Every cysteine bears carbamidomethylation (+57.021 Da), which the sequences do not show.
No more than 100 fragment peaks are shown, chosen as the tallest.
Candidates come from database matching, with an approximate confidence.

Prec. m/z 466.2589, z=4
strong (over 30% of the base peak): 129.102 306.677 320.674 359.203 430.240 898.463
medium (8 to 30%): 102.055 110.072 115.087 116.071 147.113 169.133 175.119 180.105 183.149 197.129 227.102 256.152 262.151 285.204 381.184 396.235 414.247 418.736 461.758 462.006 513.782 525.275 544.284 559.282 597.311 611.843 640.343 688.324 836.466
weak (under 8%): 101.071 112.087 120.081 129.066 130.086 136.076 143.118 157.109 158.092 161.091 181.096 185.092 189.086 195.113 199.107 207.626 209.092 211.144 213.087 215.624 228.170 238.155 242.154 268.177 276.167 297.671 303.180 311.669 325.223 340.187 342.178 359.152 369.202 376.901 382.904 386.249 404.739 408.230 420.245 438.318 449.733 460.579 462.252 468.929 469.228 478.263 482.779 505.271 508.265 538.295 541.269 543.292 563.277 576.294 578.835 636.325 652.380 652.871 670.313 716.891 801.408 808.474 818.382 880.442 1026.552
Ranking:
- RKEPEPVKPLEEAPSR [99%]
Elemental formula: C81H136N24O26; Mass error: +0.4 ppm; Share of listed intensity explained: 65%; Bonds covered: 14 of 15; Source protein: Protein phosphatase 1 regulatory subunit 3A (Ppp1r3a, Q99MR9); Precursor neutral mass: 1861.006 Da
Identified fragments: 102.055 immonium E, 112.087 immonium R-NH3, 157.109 y1-H2O, 158.092 y1-NH3, 169.133 int. PV-CO, 175.119 y1, 180.105 y3²⁺, 183.149 int. PL-CO, 185.092 int. PS, 197.129 int. PV, 199.107 int. EP-CO, 207.626 b3²⁺, 209.092 int. EP-H2O, 211.144 int. PL, 215.624 y4²⁺, 227.102 int. EP, 228.170 int. VK, 256.152 b4²⁺, 262.151 y2, 268.177 b2-NH3, 285.204 b2, 311.669 b5-H2O²⁺, 320.674 b5²⁺, 325.223 int. PVK, 340.187 int. PLE, 342.178 y3-NH3, 359.203 y3, 369.202 b6²⁺, 386.249 a3, 396.235 b3-H2O, 408.230 y11³⁺, 414.247 b3, 418.736 b7²⁺, 430.240 y4, 449.733 y8²⁺, 461.758 precursor-H2O⁴⁺, 462.006 precursor-NH3⁴⁺, 462.252 precursor-NH3⁴⁺+i, 469.228 int. PLEE, 478.263 b12³⁺, 482.779 b8²⁺, 505.271 y9-NH3²⁺, 513.782 y9²⁺, 541.269 y5-H2O, 559.282 y5, 611.843 y11²⁺, 640.343 b5, 670.313 y6-H2O, 688.324 y6, 716.891 b12²⁺, 801.408 y7, 836.466 b7, 880.442 y8-H2O, 898.463 y8, 1026.552 y9

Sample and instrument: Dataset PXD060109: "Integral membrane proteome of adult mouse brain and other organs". The sample was taken from Mus musculus. Experimental condition: genotype: wild type; material: skeletal muscle; extract: integral membrane fraction (carbonate-extracted); time: adult. The protease here was trypsin.